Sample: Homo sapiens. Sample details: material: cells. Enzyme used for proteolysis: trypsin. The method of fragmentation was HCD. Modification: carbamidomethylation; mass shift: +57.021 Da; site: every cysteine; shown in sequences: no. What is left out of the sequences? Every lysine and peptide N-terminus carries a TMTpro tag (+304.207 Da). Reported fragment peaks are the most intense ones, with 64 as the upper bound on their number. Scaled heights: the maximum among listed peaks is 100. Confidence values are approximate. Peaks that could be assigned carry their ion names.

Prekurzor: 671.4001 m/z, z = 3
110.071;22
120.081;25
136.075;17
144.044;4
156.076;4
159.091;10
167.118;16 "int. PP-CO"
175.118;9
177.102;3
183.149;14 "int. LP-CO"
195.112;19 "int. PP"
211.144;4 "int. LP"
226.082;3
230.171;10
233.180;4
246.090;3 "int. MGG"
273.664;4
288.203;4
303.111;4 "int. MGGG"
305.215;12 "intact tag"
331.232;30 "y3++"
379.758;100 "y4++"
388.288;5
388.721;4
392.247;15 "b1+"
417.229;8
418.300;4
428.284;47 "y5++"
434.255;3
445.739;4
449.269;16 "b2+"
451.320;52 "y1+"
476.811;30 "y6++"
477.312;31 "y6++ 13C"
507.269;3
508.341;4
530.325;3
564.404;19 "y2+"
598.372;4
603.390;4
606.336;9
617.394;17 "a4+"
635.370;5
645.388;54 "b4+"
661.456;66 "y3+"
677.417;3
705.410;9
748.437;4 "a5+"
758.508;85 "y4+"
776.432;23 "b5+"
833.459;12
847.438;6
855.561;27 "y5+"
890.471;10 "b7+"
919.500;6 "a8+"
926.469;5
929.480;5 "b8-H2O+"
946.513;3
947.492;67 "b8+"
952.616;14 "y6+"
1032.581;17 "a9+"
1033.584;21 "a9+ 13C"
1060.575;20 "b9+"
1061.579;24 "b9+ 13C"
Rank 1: SGPVMGGGLPPPPIK 99%
PTMs: only the fixed ones
Formula: C80[13C]14H156N18[15N]4O23S
Backbone bonds with an ion: 12 of 14
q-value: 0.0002
Protein match: YTH domain-containing family protein 1 (YTHDF1, Q9BYJ9)
Position in protein: 252-266
Protein's organism: Homo sapiens
Measured neutral mass: 2011.178 Da
Order not shown by the fragments: P3-V4